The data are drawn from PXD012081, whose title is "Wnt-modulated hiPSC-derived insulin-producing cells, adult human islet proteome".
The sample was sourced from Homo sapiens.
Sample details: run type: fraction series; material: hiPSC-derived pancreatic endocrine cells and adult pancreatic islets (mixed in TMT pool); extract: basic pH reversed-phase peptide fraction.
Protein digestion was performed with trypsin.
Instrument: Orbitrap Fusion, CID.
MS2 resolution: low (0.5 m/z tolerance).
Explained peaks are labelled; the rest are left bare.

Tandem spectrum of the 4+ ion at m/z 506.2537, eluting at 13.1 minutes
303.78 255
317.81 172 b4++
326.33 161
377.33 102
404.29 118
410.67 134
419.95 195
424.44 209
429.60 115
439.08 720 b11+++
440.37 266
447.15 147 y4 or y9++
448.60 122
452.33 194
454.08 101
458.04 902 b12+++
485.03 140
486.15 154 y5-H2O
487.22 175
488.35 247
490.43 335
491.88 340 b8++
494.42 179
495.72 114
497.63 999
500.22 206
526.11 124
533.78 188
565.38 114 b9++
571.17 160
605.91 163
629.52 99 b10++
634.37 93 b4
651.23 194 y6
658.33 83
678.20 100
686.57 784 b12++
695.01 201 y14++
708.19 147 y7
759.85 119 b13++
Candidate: (tmt)-GHPIPHGGM(ox)QGGFGGQSR (almost certain, 99%)
Elemental formula: C83[13C]4H133N28[15N]O25S | Calculated mass: 2020.9853 Da | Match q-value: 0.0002 | Protein: Scaffold attachment factor B1 (SAFB, Q15424) | Protein positions: 885-902